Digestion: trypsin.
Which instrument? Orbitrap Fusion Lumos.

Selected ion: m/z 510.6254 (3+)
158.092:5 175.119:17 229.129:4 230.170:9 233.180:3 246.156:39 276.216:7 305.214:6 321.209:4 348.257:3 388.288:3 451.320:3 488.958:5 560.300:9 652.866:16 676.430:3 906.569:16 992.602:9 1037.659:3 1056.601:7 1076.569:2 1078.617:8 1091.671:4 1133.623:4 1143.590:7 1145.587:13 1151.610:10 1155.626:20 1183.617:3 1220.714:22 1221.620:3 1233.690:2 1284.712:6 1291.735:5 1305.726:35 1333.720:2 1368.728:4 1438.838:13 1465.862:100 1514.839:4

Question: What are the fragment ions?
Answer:
m/z 246.16: y(2)
m/z 1220.71: b(6)-CH4SO
m/z 175.12: y(1)
m/z 906.57: y(5)
m/z 992.60: b(4)-CH4SO
m/z 560.30: b(3)-CH4SO
m/z 1078.62: y(7)
m/z 1056.60: b(4)
m/z 1284.71: b(6)
m/z 305.21: intact tag
m/z 158.09: y(1)-NH3
m/z 1091.67: b(5)-CH4SO
m/z 229.13: y(2)-NH3

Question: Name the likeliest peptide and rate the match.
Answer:
1. [TMTpro]-M[Oxidation]GDK[TMTpro]VEAR | 99%

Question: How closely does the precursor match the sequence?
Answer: Compared with the calculated m/z (510.6249), the error amounts to +1.0 ppm.